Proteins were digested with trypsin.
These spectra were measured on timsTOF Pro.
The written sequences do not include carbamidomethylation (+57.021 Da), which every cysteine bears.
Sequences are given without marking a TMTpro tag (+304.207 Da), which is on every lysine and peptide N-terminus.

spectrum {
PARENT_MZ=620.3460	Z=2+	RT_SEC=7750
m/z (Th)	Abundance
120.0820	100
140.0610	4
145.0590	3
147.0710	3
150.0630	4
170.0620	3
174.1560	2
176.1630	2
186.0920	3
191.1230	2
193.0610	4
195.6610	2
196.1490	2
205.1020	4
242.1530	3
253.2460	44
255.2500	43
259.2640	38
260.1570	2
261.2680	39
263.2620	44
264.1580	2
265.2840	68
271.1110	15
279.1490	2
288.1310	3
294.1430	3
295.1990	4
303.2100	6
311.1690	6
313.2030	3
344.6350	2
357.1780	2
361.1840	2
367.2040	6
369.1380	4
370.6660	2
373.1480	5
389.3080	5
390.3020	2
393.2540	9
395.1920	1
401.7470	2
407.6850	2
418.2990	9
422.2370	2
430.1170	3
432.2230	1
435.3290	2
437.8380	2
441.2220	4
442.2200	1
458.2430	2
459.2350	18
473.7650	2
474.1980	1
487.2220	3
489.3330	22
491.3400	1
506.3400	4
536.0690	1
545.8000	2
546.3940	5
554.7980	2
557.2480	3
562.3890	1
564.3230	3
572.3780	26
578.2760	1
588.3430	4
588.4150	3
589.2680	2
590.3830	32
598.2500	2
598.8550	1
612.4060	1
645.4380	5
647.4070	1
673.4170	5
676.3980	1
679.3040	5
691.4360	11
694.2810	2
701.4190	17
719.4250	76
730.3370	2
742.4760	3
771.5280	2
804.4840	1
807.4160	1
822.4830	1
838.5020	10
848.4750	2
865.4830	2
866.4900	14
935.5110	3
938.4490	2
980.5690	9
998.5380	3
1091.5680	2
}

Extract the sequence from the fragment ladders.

The neutral mass is 1238.677 Da for the 2+ precursor at m/z 620.3460.

b series, N-terminal residue first, counted from a proton (1.007):
b1 418.2990: +417.2917 = L/I with the terminal +304.21
b2 489.3330: +71.0340 = A
b3 590.3830: +101.0500 = T
b4 719.4250: +129.0420 = E
b5 866.4900: +147.0650 = F
Step from the final b ion to the whole peptide (MH+ - H2O): 355.18 = residues left unassigned

Result: LATEF[355.18 Da], incomplete where a mass is shown. L is written for L/I.

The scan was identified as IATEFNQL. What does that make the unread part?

355.18: NQL, 355.186 by calculation
Peptide mass: 1238.683 Da (calculated).

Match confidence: 98%
What each peak is: 120.0820 is Imm-F | 719.4250 is b4 | 590.3830 is b3 | 572.3780 is b3-H2O | 489.3330 is b2 | 701.4190 is b4-H2O | 866.4900 is b5 | 838.5020 is a5 | 418.2990 is b1 | 260.1570 is y2 | 390.3020 is a1 | 357.1780 is y3-NH3 | 1091.5680 is b7-NH3 | 848.4750 is b5-H2O | 562.3890 is a3